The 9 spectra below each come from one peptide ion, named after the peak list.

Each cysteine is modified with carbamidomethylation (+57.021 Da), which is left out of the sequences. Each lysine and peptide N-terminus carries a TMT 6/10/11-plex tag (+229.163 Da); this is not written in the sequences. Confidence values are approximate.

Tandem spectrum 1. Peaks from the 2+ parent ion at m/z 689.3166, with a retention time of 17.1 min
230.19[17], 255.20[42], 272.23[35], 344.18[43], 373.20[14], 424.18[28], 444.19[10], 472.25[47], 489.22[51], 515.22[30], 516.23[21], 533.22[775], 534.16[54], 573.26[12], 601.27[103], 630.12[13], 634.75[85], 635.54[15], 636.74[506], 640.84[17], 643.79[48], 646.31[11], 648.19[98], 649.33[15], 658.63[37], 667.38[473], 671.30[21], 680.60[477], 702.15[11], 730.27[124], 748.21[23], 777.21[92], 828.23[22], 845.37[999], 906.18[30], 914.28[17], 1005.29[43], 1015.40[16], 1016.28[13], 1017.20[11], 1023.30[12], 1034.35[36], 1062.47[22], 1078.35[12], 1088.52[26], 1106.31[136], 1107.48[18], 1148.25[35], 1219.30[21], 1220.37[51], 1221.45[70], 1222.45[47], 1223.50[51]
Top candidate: NQEEDCTPR
Confidence in the match: 99%
Modified residues: only the fixed ones
Protein: NEDD4 family-interacting protein 2 (Ndfip2, Q91ZP6)
Organism: Mus musculus
Annotated peaks: y_2-NH3 = 255.20 | y_2 = 272.23 | b_1 = 344.18 | y_3 = 373.20 | a_2 = 444.19 | b_2 = 472.25 | y_4-H2O = 515.22 | y_4 = 533.22 | y_4 isotope = 534.16 | a_3 = 573.26 | b_3 = 601.27 | y_5 = 648.19 | y_5 isotope = 649.33 | prec-H2O 2+ = 680.60 | b_4 = 730.27 | y_6 = 777.21 | b_5-NH3 = 828.23 | b_5 = 845.37 | y_7 = 906.18 | b_6 = 1005.29 | y_8 = 1034.35 | b_7-H2O = 1088.52 | b_7 = 1106.31 | b_7 isotope = 1107.48

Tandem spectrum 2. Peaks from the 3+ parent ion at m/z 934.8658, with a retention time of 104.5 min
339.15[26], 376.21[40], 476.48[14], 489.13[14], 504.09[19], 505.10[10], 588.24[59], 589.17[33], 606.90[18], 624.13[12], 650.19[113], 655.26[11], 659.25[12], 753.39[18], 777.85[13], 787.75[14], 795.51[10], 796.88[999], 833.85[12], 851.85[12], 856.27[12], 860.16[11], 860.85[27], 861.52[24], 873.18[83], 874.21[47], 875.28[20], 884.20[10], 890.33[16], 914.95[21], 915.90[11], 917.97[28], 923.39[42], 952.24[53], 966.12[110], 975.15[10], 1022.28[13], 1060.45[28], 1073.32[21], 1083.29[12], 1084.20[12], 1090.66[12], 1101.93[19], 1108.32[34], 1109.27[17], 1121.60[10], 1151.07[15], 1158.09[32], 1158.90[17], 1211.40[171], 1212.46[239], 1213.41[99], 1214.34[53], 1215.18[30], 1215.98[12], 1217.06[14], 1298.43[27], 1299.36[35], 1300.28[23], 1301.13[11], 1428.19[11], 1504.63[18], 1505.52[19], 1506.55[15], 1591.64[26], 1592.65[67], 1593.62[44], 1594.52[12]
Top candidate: NMLPSTPLQPPVPNLLEDIQK
Confidence in the match: 90%
Modified residues: only the fixed ones
Protein: Protein transport protein Sec24A (Sec24a, Q3U2P1)
Organism: Mus musculus
Annotated peaks: y_1 = 376.21 | b_3 = 588.24 | y_9 2+ = 650.19 | y_12 2+ = 796.88 | y_13 2+ = 860.85 | b_6 = 873.18 | b_6 isotope = 874.21 | b_15 2+ = 914.95 | b_7-H2O = 952.24 | y_18 2+ = 1108.32 | b_9 = 1211.40 | y_9 = 1298.43 | y_12 = 1591.64

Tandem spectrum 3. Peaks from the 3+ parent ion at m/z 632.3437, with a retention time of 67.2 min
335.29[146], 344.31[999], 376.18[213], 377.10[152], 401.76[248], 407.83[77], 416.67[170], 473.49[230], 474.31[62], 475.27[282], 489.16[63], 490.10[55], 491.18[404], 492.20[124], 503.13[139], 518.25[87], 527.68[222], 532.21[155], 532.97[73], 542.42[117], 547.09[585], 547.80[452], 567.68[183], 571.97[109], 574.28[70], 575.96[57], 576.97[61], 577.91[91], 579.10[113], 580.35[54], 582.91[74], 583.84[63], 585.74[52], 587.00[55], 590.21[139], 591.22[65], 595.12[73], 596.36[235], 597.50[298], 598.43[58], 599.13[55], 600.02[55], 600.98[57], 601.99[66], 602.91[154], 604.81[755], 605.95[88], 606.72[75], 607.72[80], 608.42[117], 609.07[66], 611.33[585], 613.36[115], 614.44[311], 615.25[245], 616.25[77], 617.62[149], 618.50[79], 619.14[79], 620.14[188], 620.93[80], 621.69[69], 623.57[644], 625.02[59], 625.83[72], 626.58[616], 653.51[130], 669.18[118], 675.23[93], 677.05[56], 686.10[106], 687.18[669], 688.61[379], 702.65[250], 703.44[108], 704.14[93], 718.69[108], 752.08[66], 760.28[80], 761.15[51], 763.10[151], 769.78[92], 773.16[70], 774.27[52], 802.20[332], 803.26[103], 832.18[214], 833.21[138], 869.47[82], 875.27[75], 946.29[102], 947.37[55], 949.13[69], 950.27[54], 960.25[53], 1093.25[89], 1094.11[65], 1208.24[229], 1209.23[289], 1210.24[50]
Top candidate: VSSESINFDPVDK
Confidence in the match: 99%
Modified residues: only the fixed ones
Protein: Interleukin-6 receptor subunit beta (Il6st, Q00560)
Organism: Mus musculus
Annotated peaks: y_4 2+ = 344.31 | y_1 = 376.18 | y_5 2+ = 401.76 | b_6 2+ = 416.67 | b_7 2+ = 473.49 | y_6 2+ = 475.27 | y_2 = 491.18 | y_2 isotope = 492.20 | b_3 = 503.13 | y_7 2+ = 532.21 | b_8 2+ = 547.09 | y_3 = 590.21 | y_3 isotope = 591.22 | b_9 2+ = 604.81 | b_10 2+ = 653.51 | y_4-H2O = 669.18 | y_4 = 687.18 | b_11 2+ = 702.65 | b_12 2+ = 760.28 | y_5 = 802.20 | y_5 isotope = 803.26 | b_6 = 832.18 | b_6 isotope = 833.21 | b_7 = 946.29 | b_7 isotope = 947.37 | b_8 = 1093.25 | b_8 isotope = 1094.11 | b_9 = 1208.24

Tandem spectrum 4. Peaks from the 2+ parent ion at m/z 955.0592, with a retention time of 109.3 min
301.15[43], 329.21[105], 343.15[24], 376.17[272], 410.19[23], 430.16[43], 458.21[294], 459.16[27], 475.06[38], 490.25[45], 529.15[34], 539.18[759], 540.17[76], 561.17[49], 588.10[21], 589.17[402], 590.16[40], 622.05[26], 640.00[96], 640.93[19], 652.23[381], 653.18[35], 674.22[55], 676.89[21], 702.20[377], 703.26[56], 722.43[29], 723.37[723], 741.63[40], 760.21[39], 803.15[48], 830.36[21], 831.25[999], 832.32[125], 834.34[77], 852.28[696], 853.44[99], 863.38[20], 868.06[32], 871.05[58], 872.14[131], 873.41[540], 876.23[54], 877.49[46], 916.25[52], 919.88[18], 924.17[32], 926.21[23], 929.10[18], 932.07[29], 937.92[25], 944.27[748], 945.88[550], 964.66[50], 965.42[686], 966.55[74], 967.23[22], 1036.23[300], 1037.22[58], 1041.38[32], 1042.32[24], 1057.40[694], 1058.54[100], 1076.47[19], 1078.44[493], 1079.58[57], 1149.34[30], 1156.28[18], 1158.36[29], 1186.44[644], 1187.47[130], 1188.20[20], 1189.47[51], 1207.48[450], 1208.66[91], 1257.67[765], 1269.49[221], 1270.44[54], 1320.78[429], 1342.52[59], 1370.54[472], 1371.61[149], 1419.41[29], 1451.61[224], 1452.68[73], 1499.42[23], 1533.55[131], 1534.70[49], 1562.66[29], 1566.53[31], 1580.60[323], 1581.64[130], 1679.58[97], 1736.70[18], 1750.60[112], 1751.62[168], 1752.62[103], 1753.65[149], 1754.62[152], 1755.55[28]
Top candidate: VEMLEIIEAIYK
Confidence in the match: 99%
Modified residues: only the fixed ones
Protein: Visinin-like protein 1 (Vsnl1, P62761)
Organism: Mus musculus
Annotated peaks: a_1 = 301.15 | b_1 = 329.21 | y_1 = 376.17 | a_2 = 430.16 | b_2 = 458.21 | b_2 isotope = 459.16 | y_2 = 539.18 | y_2 isotope = 540.17 | a_3 = 561.17 | b_3 = 589.17 | b_3 isotope = 590.16 | y_3 = 652.23 | y_3 isotope = 653.18 | a_4 = 674.22 | b_4 = 702.20 | b_4 isotope = 703.26 | y_4 = 723.37 | b_5 = 831.25 | b_5 isotope = 832.32 | y_5-H2O = 834.34 | y_5 = 852.28 | y_5 isotope = 853.44 | b_6 = 944.27 | prec-H2O 2+ = 945.88 | y_6 = 965.42 | y_6 isotope = 966.55 | b_7 = 1057.40 | b_7 isotope = 1058.54 | y_7 = 1078.44 | y_7 isotope = 1079.58 | b_8 = 1186.44 | b_8 isotope = 1187.47 | y_8-H2O = 1189.47 | y_8 = 1207.48 | y_8 isotope = 1208.66 | y_9 = 1320.78 | b_10 = 1370.54 | b_10 isotope = 1371.61 | y_10 = 1451.61 | y_10 isotope = 1452.68 | b_11 = 1533.55 | b_11 isotope = 1534.70 | y_11-H2O = 1562.66 | y_11 = 1580.60 | y_11 isotope = 1581.64

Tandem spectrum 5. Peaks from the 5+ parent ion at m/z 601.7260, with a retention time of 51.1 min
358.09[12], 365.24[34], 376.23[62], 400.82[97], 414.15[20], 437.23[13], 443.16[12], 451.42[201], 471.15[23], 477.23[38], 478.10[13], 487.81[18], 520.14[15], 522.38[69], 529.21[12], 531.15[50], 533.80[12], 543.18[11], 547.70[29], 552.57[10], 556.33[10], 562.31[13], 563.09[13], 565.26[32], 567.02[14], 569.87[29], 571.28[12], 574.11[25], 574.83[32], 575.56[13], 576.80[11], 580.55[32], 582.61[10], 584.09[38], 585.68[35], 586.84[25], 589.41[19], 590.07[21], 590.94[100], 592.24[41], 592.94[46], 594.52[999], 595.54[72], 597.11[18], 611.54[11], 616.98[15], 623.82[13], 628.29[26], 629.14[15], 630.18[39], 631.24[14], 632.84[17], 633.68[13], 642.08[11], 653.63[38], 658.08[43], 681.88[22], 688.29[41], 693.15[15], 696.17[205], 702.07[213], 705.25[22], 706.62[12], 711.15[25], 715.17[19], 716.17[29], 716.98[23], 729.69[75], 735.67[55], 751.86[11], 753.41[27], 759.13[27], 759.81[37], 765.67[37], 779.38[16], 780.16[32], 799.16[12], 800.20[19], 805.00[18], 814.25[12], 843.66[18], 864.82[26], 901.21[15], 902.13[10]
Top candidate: VTTVVATPGQGPDRPQEVSYTDTK
Confidence in the match: 99%
Modified residues: only the fixed ones
Protein: Glycogen synthase kinase-3 beta (Gsk3b, Q9WV60)
Organism: Mus musculus
Annotated peaks: y_1 = 376.23 | b_6 2+ = 400.82 | b_7 2+ = 451.42 | y_2 = 477.23 | y_2 isotope = 478.10 | b_3 = 531.15 | y_3 = 592.24 | b_4 = 630.18 | b_4 isotope = 631.24 | y_17-H2O 3+ = 696.17 | y_17 3+ = 702.07

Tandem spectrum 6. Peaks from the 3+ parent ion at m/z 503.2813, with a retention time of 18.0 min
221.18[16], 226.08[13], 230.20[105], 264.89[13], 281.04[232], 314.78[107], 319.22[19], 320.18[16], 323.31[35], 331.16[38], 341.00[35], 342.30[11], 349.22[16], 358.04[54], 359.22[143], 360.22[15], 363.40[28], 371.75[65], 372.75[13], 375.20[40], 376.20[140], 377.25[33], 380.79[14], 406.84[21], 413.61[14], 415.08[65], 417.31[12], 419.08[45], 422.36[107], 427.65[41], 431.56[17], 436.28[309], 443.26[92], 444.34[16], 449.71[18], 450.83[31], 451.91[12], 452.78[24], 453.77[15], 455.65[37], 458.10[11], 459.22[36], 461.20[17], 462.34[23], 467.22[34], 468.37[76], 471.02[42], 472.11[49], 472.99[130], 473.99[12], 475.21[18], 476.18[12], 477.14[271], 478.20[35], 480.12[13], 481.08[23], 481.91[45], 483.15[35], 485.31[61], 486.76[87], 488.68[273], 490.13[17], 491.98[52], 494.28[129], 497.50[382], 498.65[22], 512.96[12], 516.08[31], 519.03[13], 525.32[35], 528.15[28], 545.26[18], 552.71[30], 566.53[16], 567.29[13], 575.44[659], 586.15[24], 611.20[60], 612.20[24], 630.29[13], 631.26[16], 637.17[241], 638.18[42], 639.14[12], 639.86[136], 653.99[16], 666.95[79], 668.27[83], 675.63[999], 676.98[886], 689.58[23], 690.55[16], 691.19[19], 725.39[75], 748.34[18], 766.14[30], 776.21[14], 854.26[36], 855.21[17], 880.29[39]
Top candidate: ELRNECTK
Confidence in the match: 99%
Modified residues: only the fixed ones
Protein: Golgb1 protein (Golgb1, B2RWW2)
Organism: Mus musculus
Annotated peaks: b_3 2+ = 314.78 | a_1 = 331.16 | b_1 or y_1-NH3 = 359.22 | b_4 2+ = 371.75 | y_1 = 376.20 | y_1 isotope = 377.25 | b_5 2+ = 436.28 | y_2-H2O = 459.22 | b_2 = 472.11 | y_2 = 477.14 | y_2 isotope = 478.20 | prec-H2O 3+ = 497.50 | y_7 2+ = 575.44 | y_3 = 637.17 | y_3 isotope = 638.18 | y_5 = 880.29

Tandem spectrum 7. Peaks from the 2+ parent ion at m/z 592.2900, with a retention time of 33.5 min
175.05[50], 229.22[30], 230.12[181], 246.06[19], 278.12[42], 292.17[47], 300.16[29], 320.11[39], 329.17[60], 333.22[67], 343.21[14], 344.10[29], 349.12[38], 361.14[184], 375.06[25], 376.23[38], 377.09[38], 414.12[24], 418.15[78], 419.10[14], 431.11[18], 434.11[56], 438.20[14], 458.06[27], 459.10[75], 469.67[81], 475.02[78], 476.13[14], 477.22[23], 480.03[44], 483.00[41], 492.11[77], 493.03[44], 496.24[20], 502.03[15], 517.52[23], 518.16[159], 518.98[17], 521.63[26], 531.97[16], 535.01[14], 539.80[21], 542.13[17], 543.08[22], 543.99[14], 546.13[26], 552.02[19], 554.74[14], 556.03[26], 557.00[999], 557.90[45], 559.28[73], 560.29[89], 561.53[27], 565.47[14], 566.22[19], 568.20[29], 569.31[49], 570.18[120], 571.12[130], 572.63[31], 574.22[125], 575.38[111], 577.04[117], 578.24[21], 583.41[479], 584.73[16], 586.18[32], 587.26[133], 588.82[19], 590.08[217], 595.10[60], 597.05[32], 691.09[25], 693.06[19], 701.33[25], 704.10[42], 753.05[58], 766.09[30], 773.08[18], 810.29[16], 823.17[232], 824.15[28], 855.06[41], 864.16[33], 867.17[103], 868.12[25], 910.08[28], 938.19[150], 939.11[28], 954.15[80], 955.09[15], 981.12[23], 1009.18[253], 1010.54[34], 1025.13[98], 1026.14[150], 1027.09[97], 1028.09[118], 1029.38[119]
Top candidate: MGGDYNAAR
Confidence in the match: 99%
Modified residues: only the fixed ones
Annotated peaks: y_1 = 175.05 | b_1 = 361.14 | b_2 = 418.15 | b_2 isotope = 419.10 | b_3 = 475.02 | b_3 isotope = 476.13 | y_5-NH3 = 577.04 | prec-H2O 2+ = 583.41 | b_4 = 590.08 | y_6-H2O = 691.09 | y_7 = 766.09 | y_8 = 823.17 | y_8 isotope = 824.15 | b_6 = 867.17 | b_6 isotope = 868.12 | b_7 = 938.19 | b_7 isotope = 939.11 | b_8 = 1009.18

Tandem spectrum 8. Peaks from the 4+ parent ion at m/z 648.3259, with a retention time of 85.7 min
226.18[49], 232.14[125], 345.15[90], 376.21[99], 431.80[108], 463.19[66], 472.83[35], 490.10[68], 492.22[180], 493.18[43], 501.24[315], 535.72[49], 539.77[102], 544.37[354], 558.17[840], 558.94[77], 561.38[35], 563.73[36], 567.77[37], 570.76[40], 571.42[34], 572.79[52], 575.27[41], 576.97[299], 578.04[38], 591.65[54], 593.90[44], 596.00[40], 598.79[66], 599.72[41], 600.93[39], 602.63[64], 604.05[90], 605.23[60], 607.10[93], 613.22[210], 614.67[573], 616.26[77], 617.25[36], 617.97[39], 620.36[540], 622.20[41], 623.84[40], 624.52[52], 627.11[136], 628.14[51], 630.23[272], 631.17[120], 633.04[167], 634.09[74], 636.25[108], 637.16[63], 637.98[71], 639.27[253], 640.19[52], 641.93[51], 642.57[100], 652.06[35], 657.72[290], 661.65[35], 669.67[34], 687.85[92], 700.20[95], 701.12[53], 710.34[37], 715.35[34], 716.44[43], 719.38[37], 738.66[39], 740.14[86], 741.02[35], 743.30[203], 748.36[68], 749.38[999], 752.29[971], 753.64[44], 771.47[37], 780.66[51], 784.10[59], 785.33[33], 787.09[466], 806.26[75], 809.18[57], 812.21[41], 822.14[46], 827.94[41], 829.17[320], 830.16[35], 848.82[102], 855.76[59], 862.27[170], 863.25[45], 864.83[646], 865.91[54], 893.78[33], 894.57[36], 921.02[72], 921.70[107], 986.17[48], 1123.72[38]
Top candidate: FLEEHECLSEPQLEQFLGR
Confidence in the match: 99%
Modified residues: only the fixed ones
Protein: Potassium channel subfamily K member 1 (Kcnk1, O08581)
Organism: Mus musculus
Annotated peaks: y_2 = 232.14 | y_3 = 345.15 | y_7 2+ = 431.80 | y_4 = 492.22 | y_4 isotope = 493.18 | y_9 2+ = 544.37 | y_5 = 620.36 | b_9 2+ = 687.85 | b_10-H2O 2+ = 743.30 | b_4 = 748.36 | y_6 = 749.38 | b_10 2+ = 752.29 | b_12 2+ = 864.83 | b_13 2+ or y_15 2+ = 921.70

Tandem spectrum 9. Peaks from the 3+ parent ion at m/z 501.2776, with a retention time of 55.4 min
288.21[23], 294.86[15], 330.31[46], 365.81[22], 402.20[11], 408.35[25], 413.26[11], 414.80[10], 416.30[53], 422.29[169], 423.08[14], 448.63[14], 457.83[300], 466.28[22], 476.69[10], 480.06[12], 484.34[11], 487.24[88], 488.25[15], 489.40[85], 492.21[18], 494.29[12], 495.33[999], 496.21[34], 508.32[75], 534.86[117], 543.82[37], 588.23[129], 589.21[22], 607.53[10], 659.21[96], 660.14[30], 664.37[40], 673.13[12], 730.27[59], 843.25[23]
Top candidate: EAQDGLATAQLR
Confidence in the match: 99%
Modified residues: only the fixed ones
Protein: Liprin-alpha-3 (Ppfia3, P60469)
Organism: Mus musculus
Annotated peaks: y_2 = 288.21 | y_6 2+ = 330.31 | y_3 = 416.30 | b_6 2+ = 422.29 | b_7 2+ = 457.83 | y_4 = 487.24 | y_4 isotope = 488.25 | prec-H2O 3+ = 495.33 | b_8 2+ = 508.32 | b_9-H2O 2+ = 534.86 | b_9 2+ = 543.82 | y_5 = 588.23 | y_5 isotope = 589.21 | y_6 = 659.21 | y_6 isotope = 660.14 | b_11 2+ = 664.37 | b_5 = 730.27 | b_6 = 843.25

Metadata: Sample species: Mus musculus. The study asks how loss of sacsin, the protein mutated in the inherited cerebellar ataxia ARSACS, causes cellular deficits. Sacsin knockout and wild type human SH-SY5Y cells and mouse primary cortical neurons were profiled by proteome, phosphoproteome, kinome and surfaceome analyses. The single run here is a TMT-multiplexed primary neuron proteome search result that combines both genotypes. Proteins were proteolysed with trypsin. Method used for fragmentation: CID. MS2 resolution: low (0.5 m/z tolerance).